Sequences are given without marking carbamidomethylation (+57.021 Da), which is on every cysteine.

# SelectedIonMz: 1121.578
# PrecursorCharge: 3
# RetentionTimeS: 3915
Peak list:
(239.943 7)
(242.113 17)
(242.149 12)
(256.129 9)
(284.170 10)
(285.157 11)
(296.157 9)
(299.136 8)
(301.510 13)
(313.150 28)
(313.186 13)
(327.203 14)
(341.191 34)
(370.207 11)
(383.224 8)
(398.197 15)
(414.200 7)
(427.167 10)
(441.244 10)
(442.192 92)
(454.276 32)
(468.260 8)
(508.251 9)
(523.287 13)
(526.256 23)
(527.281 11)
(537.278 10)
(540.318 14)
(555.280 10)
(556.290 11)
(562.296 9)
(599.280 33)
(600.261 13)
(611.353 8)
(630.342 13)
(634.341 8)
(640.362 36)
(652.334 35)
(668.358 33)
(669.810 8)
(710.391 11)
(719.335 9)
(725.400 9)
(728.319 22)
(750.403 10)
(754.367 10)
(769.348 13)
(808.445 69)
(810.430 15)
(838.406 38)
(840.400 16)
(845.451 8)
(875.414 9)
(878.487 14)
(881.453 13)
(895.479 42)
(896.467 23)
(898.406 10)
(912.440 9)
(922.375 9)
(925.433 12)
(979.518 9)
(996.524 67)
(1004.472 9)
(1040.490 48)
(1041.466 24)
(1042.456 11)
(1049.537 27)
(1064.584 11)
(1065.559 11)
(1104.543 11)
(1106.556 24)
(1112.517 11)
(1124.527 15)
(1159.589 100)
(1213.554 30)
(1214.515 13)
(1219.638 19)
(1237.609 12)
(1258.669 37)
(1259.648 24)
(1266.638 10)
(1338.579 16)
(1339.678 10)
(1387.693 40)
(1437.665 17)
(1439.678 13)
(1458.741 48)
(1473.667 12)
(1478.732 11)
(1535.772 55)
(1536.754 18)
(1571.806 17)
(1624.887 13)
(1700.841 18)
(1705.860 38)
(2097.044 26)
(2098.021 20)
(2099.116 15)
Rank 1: LLPSGAEPLWSDPSGGVQLAEVYTSPAWIGHK (0.99)
Calculated mass: 3361.6983 Da
Explained intensity: 46%
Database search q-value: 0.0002
Neutral mass: 3361.712 Da
Explained peaks:
ion	m/z
PSG internal	242.113
SPA internal	256.129
y2	284.170
GVQ internal	285.157
PSGG internal	299.136
PSGA internal	313.150
QLA internal	313.186
y3	341.191
PSGAE internal	442.192
y4	454.276
PAWI internal	468.260
PLWSD internal	599.280
y5	640.362
b7	668.358
y7	808.445
b9	878.487
y8	895.479
y9-NH3	979.518
y9	996.524
b10	1064.584
y21(2+)	1106.556
y10	1159.589
y11	1258.669
b12	1266.638
y25-NH3(2+)	1339.678
y12	1387.693
y27-NH3(2+)	1439.678
y13	1458.741
y14	1571.806
y20	2097.044

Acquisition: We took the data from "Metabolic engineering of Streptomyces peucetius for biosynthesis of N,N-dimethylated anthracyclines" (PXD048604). Sample source (organism): Streptomyces peucetius subsp. caesius. Proteolytic enzyme: trypsin. The measurements used Q Exactive HF as the mass spectrometer and HCD for fragmentation.